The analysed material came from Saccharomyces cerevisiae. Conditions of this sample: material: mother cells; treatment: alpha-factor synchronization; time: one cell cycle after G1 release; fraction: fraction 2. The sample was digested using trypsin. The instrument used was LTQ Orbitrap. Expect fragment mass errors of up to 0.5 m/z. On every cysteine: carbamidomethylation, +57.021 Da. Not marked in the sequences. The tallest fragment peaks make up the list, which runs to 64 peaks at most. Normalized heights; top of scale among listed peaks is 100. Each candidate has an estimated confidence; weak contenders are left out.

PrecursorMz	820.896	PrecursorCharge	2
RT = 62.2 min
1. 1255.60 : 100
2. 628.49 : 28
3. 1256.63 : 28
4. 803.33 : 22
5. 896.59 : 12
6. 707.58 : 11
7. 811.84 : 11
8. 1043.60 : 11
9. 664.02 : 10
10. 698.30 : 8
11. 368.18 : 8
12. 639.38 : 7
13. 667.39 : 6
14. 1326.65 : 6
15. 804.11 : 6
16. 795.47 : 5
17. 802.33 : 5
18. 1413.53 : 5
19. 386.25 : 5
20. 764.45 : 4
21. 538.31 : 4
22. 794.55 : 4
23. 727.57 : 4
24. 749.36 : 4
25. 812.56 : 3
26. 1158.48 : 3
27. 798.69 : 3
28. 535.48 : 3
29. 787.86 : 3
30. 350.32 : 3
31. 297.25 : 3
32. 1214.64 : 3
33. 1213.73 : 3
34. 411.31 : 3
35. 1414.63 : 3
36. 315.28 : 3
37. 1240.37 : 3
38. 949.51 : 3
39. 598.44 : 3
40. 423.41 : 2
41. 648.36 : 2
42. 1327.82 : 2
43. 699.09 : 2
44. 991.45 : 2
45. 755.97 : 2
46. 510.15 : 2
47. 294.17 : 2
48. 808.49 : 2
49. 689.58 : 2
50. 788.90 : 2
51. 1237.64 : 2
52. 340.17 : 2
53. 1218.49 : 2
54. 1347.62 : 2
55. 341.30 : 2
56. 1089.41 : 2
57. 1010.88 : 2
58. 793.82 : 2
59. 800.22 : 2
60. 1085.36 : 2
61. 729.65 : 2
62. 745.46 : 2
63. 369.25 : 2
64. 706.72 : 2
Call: INSAPDFTQEDELR[Label:13C(6)] (almost certain)
Chemical formula: C63[13C]6H107N19O27; Bonds covered: 12 of 13; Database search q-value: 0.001; Taxon: Saccharomyces cerevisiae; Order taken from the database: L13-R14
Peak identities: {"294.17": "y2", "423.41": "y3", "538.31": "y4", "667.39": "y5", "795.47": "y6", "896.59": "y7", "1043.60": "y8", "1158.48": "y9", "1255.60": "y10", "628.49": "y10++", "1326.65": "y11", "664.02": "y11++", "707.58": "y12++", "764.45": "y13++", "315.28": "b3", "386.25": "b4", "598.44": "b6", "745.46": "b7", "1218.49": "b11", "1347.62": "b12", "1237.64": "y10-H2O", "698.30": "y12-H2O++", "297.25": "b3-H2O", "368.18": "b4-H2O", "811.84": "precursor-H2O++", "1256.63": "y10 isotope", "1327.82": "y11 isotope"}